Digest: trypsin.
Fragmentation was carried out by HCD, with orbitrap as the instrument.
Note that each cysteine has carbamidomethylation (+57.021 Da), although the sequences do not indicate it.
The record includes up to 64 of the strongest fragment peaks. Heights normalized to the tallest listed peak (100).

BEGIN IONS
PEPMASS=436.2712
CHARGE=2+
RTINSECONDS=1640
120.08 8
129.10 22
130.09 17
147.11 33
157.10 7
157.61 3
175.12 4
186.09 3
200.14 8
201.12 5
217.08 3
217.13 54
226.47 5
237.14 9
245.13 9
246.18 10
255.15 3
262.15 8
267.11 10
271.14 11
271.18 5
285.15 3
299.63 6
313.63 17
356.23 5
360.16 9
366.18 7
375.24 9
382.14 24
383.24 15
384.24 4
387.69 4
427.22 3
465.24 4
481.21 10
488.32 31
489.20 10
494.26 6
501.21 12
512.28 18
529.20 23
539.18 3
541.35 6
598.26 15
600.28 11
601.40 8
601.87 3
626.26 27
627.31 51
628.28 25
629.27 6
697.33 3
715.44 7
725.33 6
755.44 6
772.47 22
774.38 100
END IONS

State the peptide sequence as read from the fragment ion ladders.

Precursor: m/z 436.2712; charge: 2+; neutral mass: 870.528 Da.

y series (read from the C-terminus; start 19.018, water plus a proton):
y1 175.12: +156.10 = R
y2 262.15: +87.03 = S
y3 375.24: +113.09 = L/I
y4 488.32: +113.08 = L/I
y5 601.40: +113.08 = L/I
y6 715.44: +114.04 = N
y7 772.47: +57.03 = G
MH+ - last y ion: 99.07 = V

Here is the b series, read from the N-terminus and starting from a proton (1.007):
b? 157.10: +156.09 = possibly R, or G + V
b? 271.14: +114.04 = N

This spectrum was matched to VGNILLSR, which has a computed mass of 870.529 Da. The mass differences alone cannot distinguish L from I.

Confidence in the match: 0.99
Annotation:
mz,ion
488.32,y4
129.10,a2
772.47,y7
271.14,b3
245.13,y2-NH3
375.24,y3
601.40,y5
262.15,y2
715.44,y6
157.10,b2
755.44,y7-NH3
175.12,y1